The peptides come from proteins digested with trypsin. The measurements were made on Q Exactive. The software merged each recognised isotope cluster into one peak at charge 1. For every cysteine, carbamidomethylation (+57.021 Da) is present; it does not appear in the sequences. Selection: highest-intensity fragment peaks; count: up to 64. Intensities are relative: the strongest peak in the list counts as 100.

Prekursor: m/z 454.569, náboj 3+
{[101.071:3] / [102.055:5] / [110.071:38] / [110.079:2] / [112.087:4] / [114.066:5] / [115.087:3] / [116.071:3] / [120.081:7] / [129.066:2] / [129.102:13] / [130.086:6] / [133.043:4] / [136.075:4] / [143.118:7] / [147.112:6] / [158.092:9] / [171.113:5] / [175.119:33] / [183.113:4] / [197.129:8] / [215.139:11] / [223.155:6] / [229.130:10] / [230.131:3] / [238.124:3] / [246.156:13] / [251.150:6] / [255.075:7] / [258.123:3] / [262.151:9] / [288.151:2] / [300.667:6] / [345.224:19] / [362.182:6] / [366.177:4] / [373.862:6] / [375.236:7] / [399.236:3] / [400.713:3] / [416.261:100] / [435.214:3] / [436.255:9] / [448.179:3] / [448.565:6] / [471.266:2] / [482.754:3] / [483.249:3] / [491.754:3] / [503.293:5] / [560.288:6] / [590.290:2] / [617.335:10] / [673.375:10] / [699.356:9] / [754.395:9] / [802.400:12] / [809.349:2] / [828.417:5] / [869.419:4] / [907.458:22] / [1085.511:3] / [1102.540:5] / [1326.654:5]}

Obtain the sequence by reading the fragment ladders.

Taking the precursor at m/z 454.569 with its charge of 3+, we get a neutral mass of 1360.685 Da.

Reading the y ions from the C-terminus, with water plus a proton (19.018) as the start:
y1 175.119: +156.101 = R
y2 262.151: +87.032 = S
y3 375.236: +113.085 = L/I
y4 503.293: +128.057 = Q
y5 617.335: +114.042 = N
y6 754.395: +137.060 = H
y7 869.419: +115.024 = D
What remains between the final y ion and the whole peptide (MH+)? 492.27 = a gap, not read here

Combined: (492.27 Da)DHNQLSR. These steps give only the mass of each gap. Leu and Ile weigh the same, so both are written L.

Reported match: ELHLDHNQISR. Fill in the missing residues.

The gap of 492.27 is ELHL, calculated 492.270.
Peptide mass: 1360.685 Da (calculated).

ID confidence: almost certain
Peak identities: 110.071 Imm-H | 175.119 y1 | 215.139 a2 | 617.335 y5 | 158.092 y1-NH3 | 262.151 y2 | 754.395 y6 | 375.236 y3 | 373.862 y9 3+ | 448.565 precursor-H2O 3+ | 362.182 b3-H2O | 560.288 y9 2+ | 503.293 y4 | 102.055 a1 | 1102.540 y9-NH3 | 112.087 Imm-R-NH3 | 869.419 y7 | 366.177 int HLD | 101.071 Imm-Q | 491.754 y8 2+ | 435.214 y7 2+ | 482.754 y8-H2O 2+ | 590.290 b5-H2O